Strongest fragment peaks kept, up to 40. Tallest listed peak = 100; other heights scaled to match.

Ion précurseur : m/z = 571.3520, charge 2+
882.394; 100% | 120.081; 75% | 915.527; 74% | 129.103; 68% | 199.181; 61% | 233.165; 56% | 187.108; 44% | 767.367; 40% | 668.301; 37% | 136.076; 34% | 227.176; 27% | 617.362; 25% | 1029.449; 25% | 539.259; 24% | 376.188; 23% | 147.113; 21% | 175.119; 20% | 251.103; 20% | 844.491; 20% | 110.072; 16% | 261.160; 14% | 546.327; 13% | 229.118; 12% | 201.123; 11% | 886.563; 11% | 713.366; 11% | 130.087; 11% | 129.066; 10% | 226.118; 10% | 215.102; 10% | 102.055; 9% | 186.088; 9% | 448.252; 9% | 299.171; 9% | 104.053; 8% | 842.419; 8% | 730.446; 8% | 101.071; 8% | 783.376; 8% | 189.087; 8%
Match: ILANLATQGIK
Confidence in the match: 99%
Modifications: none
Elemental formula: C51H92N14O15
Calculated monoisotopic mass: 1140.6867 Da
Mass error: +2.4 ppm
Explained intensity: 34%
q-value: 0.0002
Source protein: EF-hand domain-containing protein (Tb10.61.1550, Q388A8)
Position in protein: 400-410
Organism: Trypanosoma brucei
Peak identities:
882.394; 100% n/a | 120.081; 75% n/a | 915.527; 74% y9 | 129.103; 68% y1-H2O | 199.181; 61% a2 | 233.165; 56% n/a | 187.108; 44% n/a | 767.367; 40% n/a | 668.301; 37% n/a | 136.076; 34% n/a | 227.176; 27% b2 | 617.362; 25% y6 | 1029.449; 25% n/a | 539.259; 24% n/a | 376.188; 23% n/a | 147.113; 21% y1 | 175.119; 20% n/a | 251.103; 20% n/a | 844.491; 20% y8 | 110.072; 16% n/a | 261.160; 14% n/a | 546.327; 13% y5 | 229.118; 12% n/a | 201.123; 11% n/a | 886.563; 11% n/a | 713.366; 11% n/a | 130.087; 11% y1-NH3 | 129.066; 10% n/a | 226.118; 10% n/a | 215.102; 10% n/a | 102.055; 9% n/a | 186.088; 9% n/a | 448.252; 9% n/a | 299.171; 9% int LAN | 104.053; 8% n/a | 842.419; 8% n/a | 730.446; 8% y7 | 101.071; 8% Imm-Q | 783.376; 8% n/a | 189.087; 8% n/a

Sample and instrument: This one is from Trypanosoma brucei. Experimental condition: material: cells; time: bloodstream form. Digestion was done with trypsin. The measurements were made on Q Exactive. The software merged each recognised isotope cluster into one peak at charge 1.